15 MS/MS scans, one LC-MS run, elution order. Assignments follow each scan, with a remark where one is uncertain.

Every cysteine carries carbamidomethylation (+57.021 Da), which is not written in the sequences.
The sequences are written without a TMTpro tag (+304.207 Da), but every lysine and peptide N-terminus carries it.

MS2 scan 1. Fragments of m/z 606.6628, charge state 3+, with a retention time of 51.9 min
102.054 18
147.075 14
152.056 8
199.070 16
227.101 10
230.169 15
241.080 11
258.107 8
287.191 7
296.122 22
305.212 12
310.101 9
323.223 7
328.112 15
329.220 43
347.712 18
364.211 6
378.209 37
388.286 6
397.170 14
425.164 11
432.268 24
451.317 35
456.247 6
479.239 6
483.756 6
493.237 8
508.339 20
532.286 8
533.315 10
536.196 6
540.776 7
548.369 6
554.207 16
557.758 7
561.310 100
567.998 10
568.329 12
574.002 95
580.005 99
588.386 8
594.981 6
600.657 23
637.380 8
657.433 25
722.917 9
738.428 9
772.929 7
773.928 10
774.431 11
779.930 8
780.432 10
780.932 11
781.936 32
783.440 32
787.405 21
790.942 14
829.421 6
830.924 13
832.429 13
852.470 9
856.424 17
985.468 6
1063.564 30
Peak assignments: y(1) +K at 451.32, y(2) +G at 508.34, y(3) +E at 637.38, y(4) +T at 738.43, y(7) +PNN at 1063.56, y(7)^2+ at 532.29, b(3)^2+ +IRT[Phospho] at 378.21, b(4) +P at 852.47, b(5)^2+ +N at 483.76, b(6)^2+ +N at 540.78, b(3)-98 at 657.43, b(3)-98^2+ at 329.22, precursor-98^3+ at 574.00, precursor-18^3+ at 600.66, immonium E at 102.05, tag ion at 305.21
Top candidate: IRT[Phospho]PNNTEGK - firm, 98%
Modifications: phosphorylation on T3 | Precursor mass error: -1.5 ppm | Backbone bonds with an ion: 7 of 9 | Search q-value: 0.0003 | Order taken from the database: I1-T3

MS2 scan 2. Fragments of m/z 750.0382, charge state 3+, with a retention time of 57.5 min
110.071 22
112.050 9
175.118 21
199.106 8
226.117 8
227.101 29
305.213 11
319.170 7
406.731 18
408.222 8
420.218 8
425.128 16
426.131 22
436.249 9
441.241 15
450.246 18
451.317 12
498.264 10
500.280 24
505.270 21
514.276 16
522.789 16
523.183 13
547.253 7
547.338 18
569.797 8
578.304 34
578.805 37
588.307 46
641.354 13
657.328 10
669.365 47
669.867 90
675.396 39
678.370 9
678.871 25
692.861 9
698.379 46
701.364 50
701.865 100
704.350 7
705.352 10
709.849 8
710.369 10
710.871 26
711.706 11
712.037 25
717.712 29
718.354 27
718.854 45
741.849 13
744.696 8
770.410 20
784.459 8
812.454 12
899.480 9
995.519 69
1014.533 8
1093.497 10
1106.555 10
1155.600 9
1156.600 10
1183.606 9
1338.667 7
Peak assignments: y(1) +R at 175.12, y(3) +SG at 319.17, y(4) +T at 420.22, y(6) +PA at 588.31, y(10) at 1093.50, y(10)^2+ at 547.25, b(2) +LE at 547.34, b(3) +Q at 675.40, b(4) +H at 812.45, b(4)^2+ at 406.73, b(5) +S at 899.48, b(5)^2+ at 450.25, b(6)^2+ +Q at 514.28, b(7) +Q at 1155.60, b(7)^2+ at 578.30, y(7)-98 at 657.33, y(8)-98 at 770.41, y(10)-98 at 995.52, y(10)-98^2+ at 498.26, y(13)-98 at 1338.67, b(5)-18^2+ at 441.24, b(6)-18^2+ at 505.27, a(4) at 784.46, immonium H at 110.07, tag ion at 305.21, b(7)^2+ M+1 at 578.81, b(7) M+1 at 1156.60
Top candidate: LEQHSQQPQLS[Phospho]PATSGR - firm, 98%
Modifications: phosphorylation on S11 | Precursor mass error: -1.9 ppm | Backbone bonds with an ion: 10 of 16 | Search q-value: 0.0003 | Order taken from the database: L1-E2, P8-S11, P12-A13, S15-G16

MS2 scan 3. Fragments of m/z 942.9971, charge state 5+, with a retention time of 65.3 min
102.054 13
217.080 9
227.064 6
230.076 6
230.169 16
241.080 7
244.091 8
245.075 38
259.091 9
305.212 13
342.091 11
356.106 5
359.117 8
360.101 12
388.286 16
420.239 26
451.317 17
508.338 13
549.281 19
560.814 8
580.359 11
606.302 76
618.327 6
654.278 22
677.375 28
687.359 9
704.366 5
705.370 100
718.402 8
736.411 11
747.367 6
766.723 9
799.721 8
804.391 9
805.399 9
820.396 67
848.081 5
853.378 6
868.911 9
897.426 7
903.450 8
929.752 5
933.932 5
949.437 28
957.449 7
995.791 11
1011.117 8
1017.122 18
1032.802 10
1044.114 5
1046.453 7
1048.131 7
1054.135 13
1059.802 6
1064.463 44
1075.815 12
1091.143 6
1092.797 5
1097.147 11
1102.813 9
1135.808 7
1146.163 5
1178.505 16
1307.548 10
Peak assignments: y(1) +K at 451.32, y(2) +E at 580.36, y(11)^2+ at 853.38, y(17)^3+ at 929.75, b(1) +D at 420.24, b(2) +E at 549.28, b(3) +G at 606.30, b(4) +V at 705.37, b(5) +D at 820.40, b(6) +E at 949.44, b(7) +D at 1064.46, b(8) +N at 1178.51, b(9) +E at 1307.55, y(4)-98 at 736.41, y(7)-98^2+ at 560.81, y(8)-98^2+ at 618.33, y(10)-98^2+ at 747.37, y(11)-98^2+ at 804.39, y(12)-98^2+ at 868.91, b(4)-18 at 687.36, b(7)-18 at 1046.45, a(4) at 677.38, int. SE at 217.08, int. DE-18 at 227.06, int. DN at 230.08, int. EE-18 at 241.08, int. NE at 244.09, int. DE at 245.08, int. EE at 259.09, int. DED-18 at 342.09, int. EDN at 359.12, int. DED at 360.10, immonium E at 102.05, tag ion at 305.21
Top candidate: DEGVDEDNEEEDEDM[Oxidation]EDKEENEEDREVS[Phospho]SEK - tentative, 60%; alternatively DEGVDEDNEEEDEDM[Oxidation]EDKEENEEDREVSS[Phospho]EK - speculative, 35%

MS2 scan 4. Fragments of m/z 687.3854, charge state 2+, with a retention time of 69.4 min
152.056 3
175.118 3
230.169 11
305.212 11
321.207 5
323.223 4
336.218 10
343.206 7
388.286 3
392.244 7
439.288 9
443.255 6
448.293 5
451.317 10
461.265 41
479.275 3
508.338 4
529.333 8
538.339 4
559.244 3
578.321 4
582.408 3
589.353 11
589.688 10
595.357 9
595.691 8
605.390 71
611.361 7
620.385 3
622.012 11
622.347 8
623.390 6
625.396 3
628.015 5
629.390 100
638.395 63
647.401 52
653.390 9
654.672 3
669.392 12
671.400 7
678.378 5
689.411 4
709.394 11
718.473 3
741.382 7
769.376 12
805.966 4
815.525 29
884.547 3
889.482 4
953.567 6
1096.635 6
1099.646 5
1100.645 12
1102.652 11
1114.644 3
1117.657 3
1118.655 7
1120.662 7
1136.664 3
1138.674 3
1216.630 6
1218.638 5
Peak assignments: y(1) +K at 451.32, y(2) +G at 508.34, y(3) +P at 605.39, y(4) +L at 718.47, y(5) +P at 815.53, b(1) +S at 392.24, b(2) +S[Phospho] at 559.24, b(4) +PL at 769.38, y(6)-98 at 884.55, b(2)-98 at 461.27, b(4)-98 at 671.40, a(4) at 741.38, precursor-98^2+ at 638.40, precursor-18^2+ at 678.38, tag ion at 305.21
Top candidate: SS[Phospho]PLPGK - firm, 99%
Modifications: phosphorylation on S2 | Precursor mass error: -3.6 ppm | Backbone bonds with an ion: 6 of 6 | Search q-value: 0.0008 | Order taken from the database: none

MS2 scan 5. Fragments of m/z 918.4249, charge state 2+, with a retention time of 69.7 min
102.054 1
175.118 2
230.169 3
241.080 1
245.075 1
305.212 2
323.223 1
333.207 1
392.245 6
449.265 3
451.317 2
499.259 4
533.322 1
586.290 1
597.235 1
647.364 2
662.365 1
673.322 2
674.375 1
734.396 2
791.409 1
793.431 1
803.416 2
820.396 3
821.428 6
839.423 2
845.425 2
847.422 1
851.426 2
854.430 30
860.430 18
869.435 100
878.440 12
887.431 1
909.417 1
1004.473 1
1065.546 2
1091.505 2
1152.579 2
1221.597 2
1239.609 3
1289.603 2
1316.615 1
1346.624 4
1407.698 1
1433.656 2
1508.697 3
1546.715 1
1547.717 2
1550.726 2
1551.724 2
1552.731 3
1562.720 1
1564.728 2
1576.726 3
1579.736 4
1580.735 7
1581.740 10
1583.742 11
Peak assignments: y(1) +R at 175.12, y(5) at 597.24, b(1) +S at 392.25, b(2) +G at 449.27, b(4) +PT at 647.36, b(5) +S at 734.40, b(6) +S at 821.43, b(8) +PF at 1065.55, b(9) +S at 1152.58, b(10) +S at 1239.61, b(12) +PA at 1407.70, y(5)-98 at 499.26, y(6)-98 at 586.29, y(7)-98 at 673.32, y(8)-98 at 820.40, y(10)-98 at 1004.47, y(11)-98 at 1091.51, y(13)-98 at 1289.60, y(14)-98 at 1346.62, b(6)-18 at 803.42, b(10)-18 at 1221.60, a(6) at 793.43, precursor-98^2+ at 869.44, precursor-18^2+ at 909.42, tag ion at 305.21
Top candidate: SGPTSSPFSSPASS[Phospho]R - tentative, 50%; alternatively SGPTSSPFSSPAS[Phospho]SR - tentative, 50%

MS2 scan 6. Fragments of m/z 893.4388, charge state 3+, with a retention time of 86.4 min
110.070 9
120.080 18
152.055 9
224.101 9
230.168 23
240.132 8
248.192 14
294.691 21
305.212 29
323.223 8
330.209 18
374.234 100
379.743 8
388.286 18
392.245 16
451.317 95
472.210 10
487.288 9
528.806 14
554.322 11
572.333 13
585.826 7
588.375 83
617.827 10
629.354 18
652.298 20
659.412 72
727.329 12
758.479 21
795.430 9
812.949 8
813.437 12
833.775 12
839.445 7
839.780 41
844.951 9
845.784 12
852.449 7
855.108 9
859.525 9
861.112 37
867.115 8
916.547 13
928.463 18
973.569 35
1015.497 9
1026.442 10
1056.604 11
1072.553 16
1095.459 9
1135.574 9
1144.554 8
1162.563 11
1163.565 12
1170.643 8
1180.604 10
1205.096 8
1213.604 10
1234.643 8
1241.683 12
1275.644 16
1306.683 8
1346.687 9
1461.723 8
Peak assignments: y(1) +K at 451.32, y(2) +H at 588.38, y(2)^2+ at 294.69, y(3) +A at 659.41, y(3)^2+ at 330.21, y(4) +V at 758.48, y(4)^2+ at 379.74, y(5) +T at 859.53, y(6) +G at 916.55, y(7) +G at 973.57, y(7)^2+ at 487.29, y(9) +NM[Oxidation] at 1234.64, y(9)^2+ at 617.83, b(1) +S at 392.25, b(7) at 1026.44, y(8)-64 at 1056.60, y(9)-64 at 1170.64, y(9)-64^2+ at 585.83, y(10)-64 at 1241.68, b(3)-18 at 572.33, b(4)-18 at 629.35, b(6)-98 at 813.44, b(7)-98 at 928.46, b(8)-98 at 1015.50, b(8)-18 at 1095.46, b(9)-98 at 1162.56, b(10)-98 at 1275.64, b(11)-98 at 1346.69, immonium H at 110.07, immonium F at 120.08, tag ion at 305.21, b(9)-98 M+1 at 1163.57
Top candidate: SPTGPS[Phospho]N[Deamidated]SFLANM[Oxidation]GGTVAHK - good, 90%
Modifications: phosphorylation on S6, deamidation on N7 and oxidation on M13 | Precursor mass error: -4.6 ppm | Backbone bonds with an ion: 10 of 19 | Order taken from the database: P2-N7, S8-A11, N12-M13

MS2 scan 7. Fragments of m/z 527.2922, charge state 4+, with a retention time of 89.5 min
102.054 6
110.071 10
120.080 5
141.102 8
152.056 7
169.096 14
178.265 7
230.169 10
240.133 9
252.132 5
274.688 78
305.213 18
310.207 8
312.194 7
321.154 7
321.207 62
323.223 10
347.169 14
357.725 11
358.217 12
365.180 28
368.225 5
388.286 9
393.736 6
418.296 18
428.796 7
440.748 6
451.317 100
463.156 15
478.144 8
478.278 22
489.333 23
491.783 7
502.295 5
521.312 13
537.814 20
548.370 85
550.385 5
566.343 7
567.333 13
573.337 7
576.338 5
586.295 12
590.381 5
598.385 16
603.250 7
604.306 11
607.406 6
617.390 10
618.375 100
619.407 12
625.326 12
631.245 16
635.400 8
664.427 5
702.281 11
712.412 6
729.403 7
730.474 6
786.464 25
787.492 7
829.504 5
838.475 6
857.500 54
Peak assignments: y(1) +K at 451.32, y(2) +P at 548.37, y(2)^2+ at 274.69, y(3) +A at 619.41, y(3)^2+ at 310.21, y(5) +PA at 787.49, y(9)^2+ at 625.33, b(1) +L at 418.30, b(2) +A at 489.33, b(3) +E at 618.38, b(5) +PA at 786.46, b(6) +A at 857.50, y(9)-98^2+ at 576.34, a(3) at 590.38, a(6) at 829.50, int. PA-28 at 141.10, int. PA at 169.10, int. PAA at 240.13, int. PPST[Phospho] at 463.16, int. PPST[Phospho]PA at 631.25, immonium E at 102.05, tag ion at 305.21
Top candidate: LAEPAAPPST[Phospho]PAAPK - fair, 65%; alternatively LAEPAAPPS[Phospho]TPAAPK - speculative, 30%

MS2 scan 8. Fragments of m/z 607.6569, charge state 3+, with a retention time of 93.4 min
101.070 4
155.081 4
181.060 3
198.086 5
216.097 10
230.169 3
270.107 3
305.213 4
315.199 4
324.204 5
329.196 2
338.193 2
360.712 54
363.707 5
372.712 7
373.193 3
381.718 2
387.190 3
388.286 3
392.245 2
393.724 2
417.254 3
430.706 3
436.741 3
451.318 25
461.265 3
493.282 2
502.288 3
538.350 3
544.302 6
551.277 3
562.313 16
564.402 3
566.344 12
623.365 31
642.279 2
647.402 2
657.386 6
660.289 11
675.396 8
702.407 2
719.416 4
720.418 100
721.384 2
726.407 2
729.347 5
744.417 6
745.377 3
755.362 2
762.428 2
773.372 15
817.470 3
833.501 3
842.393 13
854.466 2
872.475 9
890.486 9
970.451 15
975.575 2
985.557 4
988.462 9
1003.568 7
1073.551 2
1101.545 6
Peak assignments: y(1) +K at 451.32, y(2) +D at 566.34, y(3) +G at 623.37, y(4) +P at 720.42, y(4)^2+ at 360.71, y(5) +L at 833.50, y(5)^2+ at 417.25, b(1) +S at 392.25, b(3) +S[Phospho]T at 660.29, b(4) +L at 773.37, b(6) +SQ at 988.46, b(7) +L at 1101.55, y(4)-18 at 702.41, b(2)-98 at 461.27, b(3)-98 at 562.31, b(3)-18 at 642.28, b(4)-98 at 675.40, b(4)-18 at 755.36, b(5)-98 at 762.43, b(5)-18 at 842.39, b(6)-98 at 890.49, b(6)-18 at 970.45, b(7)-98 at 1003.57, a(4) at 745.38, a(7) at 1073.55, int. PG at 155.08, int. SQ-18 at 198.09, int. SQ at 216.10, int. PGD at 270.11, immonium Q at 101.07, tag ion at 305.21
Top candidate: SS[Phospho]TLSQLPGDK - good, 90%; alternatively S[Phospho]STLSQLPGDK - speculative, 5%
Modifications: phosphorylation on S2 | Precursor mass error: -4.9 ppm | Backbone bonds with an ion: 8 of 10 | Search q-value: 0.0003 | Order taken from the database: S2-T3, S5-Q6

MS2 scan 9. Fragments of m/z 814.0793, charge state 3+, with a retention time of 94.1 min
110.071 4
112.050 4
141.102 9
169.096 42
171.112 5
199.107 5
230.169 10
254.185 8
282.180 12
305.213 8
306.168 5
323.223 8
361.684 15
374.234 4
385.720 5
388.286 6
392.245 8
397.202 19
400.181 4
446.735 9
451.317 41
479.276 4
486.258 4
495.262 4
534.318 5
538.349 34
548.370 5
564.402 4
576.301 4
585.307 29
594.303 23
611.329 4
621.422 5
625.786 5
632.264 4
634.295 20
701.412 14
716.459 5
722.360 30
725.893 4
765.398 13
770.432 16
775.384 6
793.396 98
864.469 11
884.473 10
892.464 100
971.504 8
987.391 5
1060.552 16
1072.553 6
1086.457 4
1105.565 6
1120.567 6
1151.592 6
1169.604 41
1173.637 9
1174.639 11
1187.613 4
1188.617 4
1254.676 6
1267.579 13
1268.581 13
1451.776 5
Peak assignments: y(1) +K at 451.32, y(2) +S at 538.35, y(3) +Y at 701.41, y(8) at 1267.58, y(8)^2+ at 634.30, b(1) +S at 392.25, b(2) +S at 479.28, b(3) +D at 594.30, b(4) +Q at 722.36, b(5) +A at 793.40, b(6) +V at 892.46, b(8) +PA at 1060.55, b(9) +I at 1173.64, y(4)-98 at 770.43, y(4)-98^2+ at 385.72, y(5)-98 at 884.47, y(6)-98^2+ at 486.26, y(7)-98 at 1072.55, y(8)-98 at 1169.60, y(8)-98^2+ at 585.31, y(8)-17^2+ at 625.79, y(11)-98^2+ at 725.89, b(5)-18 at 775.38, b(7)-18 at 971.50, a(5) at 765.40, a(6) at 864.47, int. PA-28 at 141.10, int. PA at 169.10, int. AV at 171.11, int. PT at 199.11, int. PAI at 282.18, int. PTSN at 400.18, tag ion at 305.21, b(9) M+1 at 1174.64, y(8) M+1 at 1268.58
Top candidate: SSDQAVPAIPTSNS[Phospho]YSK - firm, 98%
Modifications: phosphorylation on S14 | Precursor mass error: -0.8 ppm | Backbone bonds with an ion: 11 of 16 | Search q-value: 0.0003 | Order taken from the database: P7-A8, P10-S14

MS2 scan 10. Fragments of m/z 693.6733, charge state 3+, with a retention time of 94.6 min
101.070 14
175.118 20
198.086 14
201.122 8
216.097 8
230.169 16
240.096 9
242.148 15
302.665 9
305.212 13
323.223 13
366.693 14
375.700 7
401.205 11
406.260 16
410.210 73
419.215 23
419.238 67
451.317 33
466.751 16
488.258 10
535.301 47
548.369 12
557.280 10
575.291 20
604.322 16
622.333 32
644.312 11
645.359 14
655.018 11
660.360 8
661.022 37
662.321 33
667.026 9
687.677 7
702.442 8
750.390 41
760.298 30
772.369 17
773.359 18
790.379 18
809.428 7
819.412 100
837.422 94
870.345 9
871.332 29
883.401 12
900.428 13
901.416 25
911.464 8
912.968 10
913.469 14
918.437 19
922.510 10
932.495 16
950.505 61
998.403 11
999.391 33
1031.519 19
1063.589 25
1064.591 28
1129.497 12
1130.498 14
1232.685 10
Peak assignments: y(1) +R at 175.12, y(3) +PF at 419.24, y(6) +SSS[Phospho] at 760.30, y(9) +LQQ at 1129.50, b(1) +T at 406.26, b(2) +E at 535.30, b(3) +S at 622.33, b(4) +Q at 750.39, b(5) +S at 837.42, b(6) +L at 950.51, b(7) +L at 1063.59, y(4)-98 at 488.26, y(5)-98 at 575.29, y(6)-98 at 662.32, y(7)-98 at 790.38, y(7)-18 at 870.35, y(7)-17 at 871.33, y(8)-98 at 918.44, y(8)-18 at 998.40, y(8)-17 at 999.39, y(9)-98 at 1031.52, b(3)-18 at 604.32, b(5)-18 at 819.41, b(6)-18 at 932.50, a(5) at 809.43, a(6) at 922.51, int. SQ-18 at 198.09, int. SL at 201.12, int. SQ at 216.10, int. LQ at 242.15, immonium Q at 101.07, tag ion at 305.21, b(7) M+1 at 1064.59, y(9) M+1 at 1130.50
Top candidate: TESQSLLQQSSS[Phospho]PFR - firm, 98%
Modifications: phosphorylation on S12 | Precursor mass error: -1.2 ppm | Backbone bonds with an ion: 10 of 14 | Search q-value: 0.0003 | Order taken from the database: S10-S12, P13-F14

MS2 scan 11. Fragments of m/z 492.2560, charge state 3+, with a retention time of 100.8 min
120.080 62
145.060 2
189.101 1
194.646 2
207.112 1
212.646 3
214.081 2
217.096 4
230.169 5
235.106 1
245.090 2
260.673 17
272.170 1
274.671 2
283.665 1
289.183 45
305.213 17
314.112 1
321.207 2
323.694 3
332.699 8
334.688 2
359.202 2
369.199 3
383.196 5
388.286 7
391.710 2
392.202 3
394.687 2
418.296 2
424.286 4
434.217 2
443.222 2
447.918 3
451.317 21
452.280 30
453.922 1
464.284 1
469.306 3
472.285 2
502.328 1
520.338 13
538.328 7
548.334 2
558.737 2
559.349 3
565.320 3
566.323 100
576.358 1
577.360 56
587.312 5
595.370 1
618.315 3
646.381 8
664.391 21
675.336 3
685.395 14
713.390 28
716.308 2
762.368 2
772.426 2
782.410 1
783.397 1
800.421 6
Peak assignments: y(1) +K at 451.32, y(2) +S[Phospho] at 618.32, y(3) +G at 675.34, y(4) +S at 762.37, b(1) +F at 452.28, b(2) +N at 566.32, b(3) +F at 713.39, b(4) +S at 800.42, y(2)-98 at 520.34, y(2)-98^2+ at 260.67, y(3)-98 at 577.36, y(3)-98^2+ at 289.18, y(4)-98 at 664.39, y(4)-98^2+ at 332.70, b(4)-18 at 782.41, b(4)-17 at 783.40, a(1) at 424.29, a(2) at 538.33, a(3) at 685.40, a(4) at 772.43, int. SG at 145.06, int. FS-28 at 207.11, int. FS-18 at 217.10, int. FS at 235.11, immonium F at 120.08, tag ion at 305.21
Top candidate: FNFSGS[Phospho]K - firm, 99%
Modifications: phosphorylation on S6 | Precursor mass error: -3.6 ppm | Backbone bonds with an ion: 6 of 6 | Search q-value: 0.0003 | Order taken from the database: none

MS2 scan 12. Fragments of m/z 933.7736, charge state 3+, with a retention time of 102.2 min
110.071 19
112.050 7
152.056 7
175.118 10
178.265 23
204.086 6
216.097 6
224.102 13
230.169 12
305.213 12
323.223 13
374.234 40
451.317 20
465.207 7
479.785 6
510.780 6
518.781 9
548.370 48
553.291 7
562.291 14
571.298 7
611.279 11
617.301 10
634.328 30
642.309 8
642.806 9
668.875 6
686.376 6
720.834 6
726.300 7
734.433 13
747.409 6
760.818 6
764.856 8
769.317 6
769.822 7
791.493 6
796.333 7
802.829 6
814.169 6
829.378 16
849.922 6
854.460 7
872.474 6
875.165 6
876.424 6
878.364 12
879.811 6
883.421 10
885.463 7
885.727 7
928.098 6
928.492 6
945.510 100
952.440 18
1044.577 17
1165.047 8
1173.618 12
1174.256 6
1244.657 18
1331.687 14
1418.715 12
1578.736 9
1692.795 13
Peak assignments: y(1) +R at 175.12, y(6) at 634.33, y(7) +L at 747.41, y(9) +PT at 945.51, y(10) +V at 1044.58, y(11) +E at 1173.62, y(12) +A at 1244.66, y(13) +S at 1331.69, y(14) +S at 1418.72, y(15) +C at 1578.74, y(16) +N at 1692.80, b(5) at 883.42, b(8)^2+ +SHN at 611.28, b(13)^2+ at 878.36, y(6)-17 at 617.30, b(4)-98 at 686.38, b(6)-98 at 872.47, b(6)-18 at 952.44, b(8)-98^2+ at 562.29, b(10)-17^2+ at 726.30, b(11)-18^2+ at 769.32, b(12)-98^2+ at 764.86, b(13)-98^2+ at 829.38, a(3) at 642.31, precursor-17^3+ at 928.10, int. TN at 216.10, immonium H at 110.07, tag ion at 305.21, b(11)-18^2+ M+1 at 769.82
Top candidate: S[Phospho]PTNVSHNCSSAEVPTLPFSGAR - firm, 99%
Modifications: phosphorylation on S1 | Precursor mass error: -1.1 ppm | Backbone bonds with an ion: 12 of 22 | Order taken from the database: S1-V5, S6-H7, P15-T16, P18-A22

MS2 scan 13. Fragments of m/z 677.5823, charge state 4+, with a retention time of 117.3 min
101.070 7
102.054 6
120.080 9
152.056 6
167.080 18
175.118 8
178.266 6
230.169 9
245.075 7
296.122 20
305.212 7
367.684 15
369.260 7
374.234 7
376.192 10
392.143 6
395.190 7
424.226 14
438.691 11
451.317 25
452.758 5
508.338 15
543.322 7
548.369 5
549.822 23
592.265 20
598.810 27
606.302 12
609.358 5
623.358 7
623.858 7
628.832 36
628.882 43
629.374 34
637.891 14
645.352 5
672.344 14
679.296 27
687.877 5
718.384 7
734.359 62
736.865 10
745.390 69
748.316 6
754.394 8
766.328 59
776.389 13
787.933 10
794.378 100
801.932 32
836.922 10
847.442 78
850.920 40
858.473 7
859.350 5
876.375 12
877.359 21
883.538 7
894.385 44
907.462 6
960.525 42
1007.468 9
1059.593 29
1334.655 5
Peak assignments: y(1) +R at 175.12, y(3) +NS at 376.19, y(5) +SE at 592.27, y(6) +S at 679.30, y(7) +S at 766.33, y(8) +Q at 894.39, y(9) +L at 1007.47, b(1)^2+ +K at 369.26, b(2)^2+ +S[Phospho] at 452.76, b(4)^2+ +YE at 598.81, b(5)^2+ +F at 672.34, b(6)^2+ +E at 736.87, b(7)^2+ +D at 794.38, b(8)^2+ +L at 850.92, b(9)^2+ +L at 907.46, y(7)-18 at 748.32, y(8)-18 at 876.38, y(8)-17 at 877.36, y(8)-18^2+ at 438.69, b(4)-98^2+ at 549.82, b(5)-98^2+ at 623.36, b(6)-98^2+ at 687.88, b(7)-98^2+ at 745.39, b(8)-98^2+ at 801.93, b(9)-98^2+ at 858.47, int. ED at 245.08, int. FED at 392.14, immonium Q at 101.07, immonium E at 102.05, immonium F at 120.08, tag ion at 305.21, b(5)-98^2+ M+1 at 623.86
Top candidate: KS[Phospho]YEFEDLLQSSSENSR - firm, 99%
Modifications: phosphorylation on S2 | Precursor mass error: -1.3 ppm | Backbone bonds with an ion: 13 of 16 | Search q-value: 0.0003 | Order taken from the database: Y3-E4, S13-E14, N15-S16

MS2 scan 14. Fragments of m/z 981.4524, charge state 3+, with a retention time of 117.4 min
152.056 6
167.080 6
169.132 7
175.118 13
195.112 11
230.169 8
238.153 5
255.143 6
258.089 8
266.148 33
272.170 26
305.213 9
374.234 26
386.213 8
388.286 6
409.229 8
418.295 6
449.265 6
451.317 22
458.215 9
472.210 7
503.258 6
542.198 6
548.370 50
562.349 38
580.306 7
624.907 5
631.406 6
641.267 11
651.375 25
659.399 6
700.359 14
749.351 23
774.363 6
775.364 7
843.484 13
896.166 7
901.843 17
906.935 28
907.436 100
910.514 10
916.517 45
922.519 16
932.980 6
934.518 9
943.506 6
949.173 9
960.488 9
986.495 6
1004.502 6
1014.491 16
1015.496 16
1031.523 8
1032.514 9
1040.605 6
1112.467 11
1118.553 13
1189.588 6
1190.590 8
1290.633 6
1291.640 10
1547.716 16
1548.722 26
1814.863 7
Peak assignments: y(1) +R at 175.12, y(2) +P at 272.17, y(3) +N at 386.21, y(8) at 960.49, y(9) +A at 1031.52, y(10) +S at 1118.55, y(11) +A at 1189.59, y(12) +T at 1290.63, y(14) +PC at 1547.72, y(14)^2+ at 774.36, y(17)^2+ +PPA at 906.94, b(1) +S[Phospho] at 472.21, y(2)-17 at 255.14, y(9)-17 at 1014.49, b(4)-98 at 749.35, b(7)-18 at 1112.47, int. PPA at 266.15, tag ion at 305.21, y(9)-17 M+1 at 1015.50, y(11) M+1 at 1190.59, y(14) M+1 at 1548.72
Top candidate: S[Phospho]PPT[Phospho]PSVPPAPCTASATCSLLNPR - good, 95%
Modifications: phosphorylation on S1 and phosphorylation on T4 | Precursor mass error: -3.0 ppm | Backbone bonds with an ion: 11 of 23 | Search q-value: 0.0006 | Order taken from the database: P2-V7, P8-A10, P11-C12, T17-L21

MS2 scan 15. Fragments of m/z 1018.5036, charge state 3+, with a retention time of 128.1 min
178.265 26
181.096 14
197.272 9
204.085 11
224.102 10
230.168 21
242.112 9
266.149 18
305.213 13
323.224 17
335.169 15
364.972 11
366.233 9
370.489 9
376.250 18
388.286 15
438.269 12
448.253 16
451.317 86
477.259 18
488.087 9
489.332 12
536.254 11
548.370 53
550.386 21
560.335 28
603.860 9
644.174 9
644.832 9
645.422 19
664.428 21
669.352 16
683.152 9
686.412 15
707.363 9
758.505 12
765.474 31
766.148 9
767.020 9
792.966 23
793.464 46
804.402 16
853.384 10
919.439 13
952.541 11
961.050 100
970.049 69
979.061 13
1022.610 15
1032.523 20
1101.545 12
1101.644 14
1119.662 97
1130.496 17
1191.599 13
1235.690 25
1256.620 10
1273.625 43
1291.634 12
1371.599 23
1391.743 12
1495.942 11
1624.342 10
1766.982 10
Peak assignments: y(1) +K at 451.32, y(2) +V at 550.39, y(3) +N at 664.43, y(4) +T at 765.47, y(7) +GSL at 1022.61, y(8) +P at 1119.66, y(8)^2+ at 560.34, y(13)^2+ at 792.97, b(2) +GD at 477.26, b(9) at 1130.50, y(8)-18 at 1101.64, y(17)-98^2+ at 970.05, b(8)-98 at 919.44, b(9)-98 at 1032.52, b(12)-98 at 1371.60, int. PGS-18 at 224.10, int. PGS at 242.11, int. PPA at 266.15, tag ion at 305.21
Top candidate: GDGGS[Phospho]TTGLSAT[Phospho]PPASLPGSLTNVK - speculative, 25%; alternatively GDGGSTT[Phospho]GLSAT[Phospho]PPASLPGSLTNVK - speculative, 20%; alternatively GDGGST[Phospho]TGLSAT[Phospho]PPASLPGSLTNVK - speculative, 15%; alternatively GDGGS[Phospho]TTGLS[Phospho]ATPPASLPGSLTNVK - speculative, 5%

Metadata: The sample: fraction: 1. The peptides result from digestion with trypsin. Acquired with HCD fragmentation.